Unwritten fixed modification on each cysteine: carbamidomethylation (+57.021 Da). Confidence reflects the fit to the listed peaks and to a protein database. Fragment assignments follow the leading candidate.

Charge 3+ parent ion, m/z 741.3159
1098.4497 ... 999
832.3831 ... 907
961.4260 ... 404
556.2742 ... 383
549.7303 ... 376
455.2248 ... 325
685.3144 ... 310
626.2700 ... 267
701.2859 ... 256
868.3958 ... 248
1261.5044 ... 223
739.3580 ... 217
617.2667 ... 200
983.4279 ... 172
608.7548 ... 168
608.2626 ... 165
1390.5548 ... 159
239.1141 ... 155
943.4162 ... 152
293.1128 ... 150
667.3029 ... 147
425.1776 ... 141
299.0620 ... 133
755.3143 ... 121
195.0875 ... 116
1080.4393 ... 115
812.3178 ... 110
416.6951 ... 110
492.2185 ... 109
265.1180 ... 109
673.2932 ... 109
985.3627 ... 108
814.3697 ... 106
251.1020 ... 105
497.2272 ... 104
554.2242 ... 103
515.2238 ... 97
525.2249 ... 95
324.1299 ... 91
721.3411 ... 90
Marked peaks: 455.22 y4 | 556.27 y5 | 685.31 y6 | 832.38 y7 | 416.70 y7 2+ | 961.43 y8 | 525.22 b4 | 626.27 b5 | 739.36 b6 | 868.40 b7 | 983.43 b8 | 492.22 b8 2+ | 1098.45 b9 | 549.73 b9 2+ | 1261.50 b10 | 1390.55 b11 | 667.30 y6-H2O | 814.37 y7-H2O | 943.42 y8-H2O | 608.26 b5-H2O | 721.34 b6-H2O | 1080.44 b9-H2O | 497.23 a4 | 195.09 int HG | 239.11 int HT | 265.12 int YE-CO | 293.11 int YE | 324.13 int HGE | 425.18 int ETHG | 515.22 int FETH
Proposed peptides:
1. LCNHTLEDDYEFETHGEL - 99%
Modifications: only the fixed ones
Formula: C95H136N24O36S
Precursor error: -0.5 ppm
Share of listed intensity explained: 83%
Protein's organism: Nezara viridula
Order not shown by the fragments: L1-H4, H15-L18

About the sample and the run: Organism of origin: Nezara viridula. Conditions of this sample: material: salivary glands; sex and stage: mature female; extract: soluble protein extract, trypsin digest. Digestion: trypsin. Mass spectrometer used: Q Exactive Plus.